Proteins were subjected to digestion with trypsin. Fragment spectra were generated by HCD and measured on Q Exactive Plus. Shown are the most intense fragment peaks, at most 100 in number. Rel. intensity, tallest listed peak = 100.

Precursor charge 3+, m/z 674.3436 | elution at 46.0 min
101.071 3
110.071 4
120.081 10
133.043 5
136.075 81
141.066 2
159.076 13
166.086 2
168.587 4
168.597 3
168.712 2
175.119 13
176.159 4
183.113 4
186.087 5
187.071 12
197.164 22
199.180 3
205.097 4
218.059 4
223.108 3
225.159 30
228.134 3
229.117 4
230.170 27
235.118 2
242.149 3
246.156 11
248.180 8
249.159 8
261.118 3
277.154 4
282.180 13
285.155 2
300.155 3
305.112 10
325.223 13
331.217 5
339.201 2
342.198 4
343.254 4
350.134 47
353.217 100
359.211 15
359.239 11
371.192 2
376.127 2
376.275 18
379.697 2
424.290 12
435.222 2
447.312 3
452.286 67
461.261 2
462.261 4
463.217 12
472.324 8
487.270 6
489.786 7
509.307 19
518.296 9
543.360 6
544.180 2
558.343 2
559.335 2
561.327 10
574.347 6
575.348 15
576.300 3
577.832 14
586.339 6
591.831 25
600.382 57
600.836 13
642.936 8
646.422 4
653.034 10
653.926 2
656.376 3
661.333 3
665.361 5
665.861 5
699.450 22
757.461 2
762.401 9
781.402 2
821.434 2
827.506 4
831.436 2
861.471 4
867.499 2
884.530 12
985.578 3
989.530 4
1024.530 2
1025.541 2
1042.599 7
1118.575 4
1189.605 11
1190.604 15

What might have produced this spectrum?
DAYILDAGC[Carbamidomethyl]GTGQVGALLAR - near certain

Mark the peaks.
immonium Q (101.071) | immonium C(cam) (133.043) | immonium Y (136.075) | a_2 (159.076) | y_1 (175.119) | b_2 (187.071) | int(VGA) (228.134) | int(GAL) (242.149) | y_2 (246.156) | int(GQV) (285.155) | int(LDA) (300.155) | b_3 (350.134) | y_3 (359.239) | int(GC[Carbamidomethyl]GT) (376.127) | a_4 (435.222) | b_4 (463.217) | y_4 (472.324) | y_5 (543.360) | b_5 (576.300) | y_6 (600.382) | y_7 (699.450) | y_8 (827.506) | y_9-NH3 (867.499) | y_9 (884.530) | y_10 (985.578) | y_11 (1042.599)

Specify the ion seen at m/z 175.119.
m/z 175.119 corresponds to y_1, i.e. the last residue (R), charge 1+.

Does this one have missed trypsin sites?
Count: 0.

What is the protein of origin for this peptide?
Class I SAM-dependent methyltransferase (E8L03_19635, A0ABX6NLR6), residues 56 to 75.